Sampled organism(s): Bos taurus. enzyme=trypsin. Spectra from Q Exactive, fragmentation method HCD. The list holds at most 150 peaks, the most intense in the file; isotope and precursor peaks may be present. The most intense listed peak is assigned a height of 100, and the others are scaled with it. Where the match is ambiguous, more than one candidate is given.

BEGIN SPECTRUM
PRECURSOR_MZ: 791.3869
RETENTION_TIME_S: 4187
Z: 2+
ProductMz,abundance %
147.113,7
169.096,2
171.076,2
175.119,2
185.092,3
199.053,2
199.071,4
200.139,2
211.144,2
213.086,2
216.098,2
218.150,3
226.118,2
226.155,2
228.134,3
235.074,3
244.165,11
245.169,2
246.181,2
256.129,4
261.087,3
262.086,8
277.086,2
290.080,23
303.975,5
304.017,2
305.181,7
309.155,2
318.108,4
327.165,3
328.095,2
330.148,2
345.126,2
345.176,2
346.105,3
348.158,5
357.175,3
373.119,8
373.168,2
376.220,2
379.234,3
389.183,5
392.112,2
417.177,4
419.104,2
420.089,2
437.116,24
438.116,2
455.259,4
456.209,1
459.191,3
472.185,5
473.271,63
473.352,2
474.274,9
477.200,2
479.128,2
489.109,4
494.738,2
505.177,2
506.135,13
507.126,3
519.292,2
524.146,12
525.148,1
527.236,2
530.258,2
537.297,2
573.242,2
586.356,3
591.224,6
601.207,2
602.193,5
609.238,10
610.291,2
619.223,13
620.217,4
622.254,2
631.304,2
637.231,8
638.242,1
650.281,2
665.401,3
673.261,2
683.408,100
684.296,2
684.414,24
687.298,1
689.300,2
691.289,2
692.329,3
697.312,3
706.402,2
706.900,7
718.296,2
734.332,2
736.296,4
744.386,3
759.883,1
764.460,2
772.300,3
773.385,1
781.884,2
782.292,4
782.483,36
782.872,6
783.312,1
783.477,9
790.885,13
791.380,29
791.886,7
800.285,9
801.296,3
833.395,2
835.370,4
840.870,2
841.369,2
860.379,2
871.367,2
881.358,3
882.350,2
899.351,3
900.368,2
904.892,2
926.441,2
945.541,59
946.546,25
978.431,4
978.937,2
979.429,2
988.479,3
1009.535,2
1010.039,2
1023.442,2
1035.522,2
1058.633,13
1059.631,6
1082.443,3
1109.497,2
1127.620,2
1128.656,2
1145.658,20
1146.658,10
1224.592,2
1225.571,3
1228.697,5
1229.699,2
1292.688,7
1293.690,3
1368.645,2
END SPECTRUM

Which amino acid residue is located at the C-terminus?
It is lysine (K).

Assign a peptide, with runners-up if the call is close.
C[Carbamidomethyl]EM[Oxidation]SLYVPLPASAK - 99%

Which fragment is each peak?
y7 = 683.408, y5 = 473.271, y9 = 945.541, y8 = 782.483, precursor 2+ = 791.380, y9 iso1 = 946.546, y7 iso1 = 684.414, b3 = 437.116, b2 = 290.080, y11 = 1145.658, b5-H2O = 619.223, b4-H2O = 506.135, y10 = 1058.633, b4 = 524.146, y11 iso1 = 1146.658, a5 = 609.238, y5 iso1 = 474.274, b6 = 800.285, b3-CH4SO = 373.119, b5 = 637.231, a2 = 262.086, precursor 2+ iso1 = 791.886, y1 = 147.113, y12 = 1292.688, y3 = 305.181, y10 iso1 = 1059.631, precursor-NH3 2+ = 782.872, y12-CH4SO = 1228.697, internal M[Oxidation]SL = 348.158, b6-CH4SO = 736.296, internal PAS = 256.129, b7-CH4SO = 835.370, y5-H2O = 455.259, b6-H2O = 782.292, internal M[Oxidation]S = 235.074, b7-H2O = 881.358, y12 iso1 = 1293.690, y6 = 586.356, a6 = 772.300, internal PLPA = 379.234, b6 iso1 = 801.296, internal PASA = 327.165, y2 = 218.150, y7-H2O = 665.401, b7 = 899.351, internal EM[Oxidation] = 277.086, y2-H2O = 200.139, y12-CH4SO iso1 = 1229.699, y4 = 376.220, internal PA = 169.096, b3 iso1 = 438.116, internal EM[Oxidation]SL = 477.200, internal PL = 211.144, b3-H2O = 419.104, internal M[Oxidation]SL-H2O = 330.148, b9 = 1109.497, y8-H2O = 764.460, a7 = 871.367, b4 iso1 = 525.148